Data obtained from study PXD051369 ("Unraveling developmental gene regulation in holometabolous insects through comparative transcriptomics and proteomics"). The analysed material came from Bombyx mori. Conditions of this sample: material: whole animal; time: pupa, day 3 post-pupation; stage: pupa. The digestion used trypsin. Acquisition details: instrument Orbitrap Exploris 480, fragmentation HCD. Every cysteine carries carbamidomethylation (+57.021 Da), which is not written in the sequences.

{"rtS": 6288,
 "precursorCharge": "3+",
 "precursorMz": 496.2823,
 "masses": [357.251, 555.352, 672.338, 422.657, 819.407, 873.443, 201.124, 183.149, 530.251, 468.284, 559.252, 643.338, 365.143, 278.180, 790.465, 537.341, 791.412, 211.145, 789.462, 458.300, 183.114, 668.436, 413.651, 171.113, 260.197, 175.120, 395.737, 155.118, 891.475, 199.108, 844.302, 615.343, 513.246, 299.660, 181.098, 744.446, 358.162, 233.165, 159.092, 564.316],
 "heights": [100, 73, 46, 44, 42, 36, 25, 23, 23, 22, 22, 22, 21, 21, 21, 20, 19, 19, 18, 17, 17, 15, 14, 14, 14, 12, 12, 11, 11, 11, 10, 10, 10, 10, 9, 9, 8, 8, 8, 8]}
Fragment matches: 260.197 (y2); 357.251 (y3); 458.300 (y4); 555.352 (y5); 278.180 (y5²⁺); 668.436 (y6); 559.252 (b4); 672.338 (b5); 819.407 (b6); 537.341 (y5-H2O); 791.412 (a6); 171.113 (PT-CO internal); 181.098 (PT-H2O internal); 183.149 (LP-CO internal); 199.108 (PT internal); 211.145 (LP internal); 358.162 (EDL internal); 159.092 (imm. W)
Matches:
- KWEDLFLPTPLK 99%
Chemical formula: C73H111N15O18 | Calculated mass: 1485.8232 Da | Precursor neutral mass: 1485.825 Da | Stretches of unproven order: K1-D4, L11-K12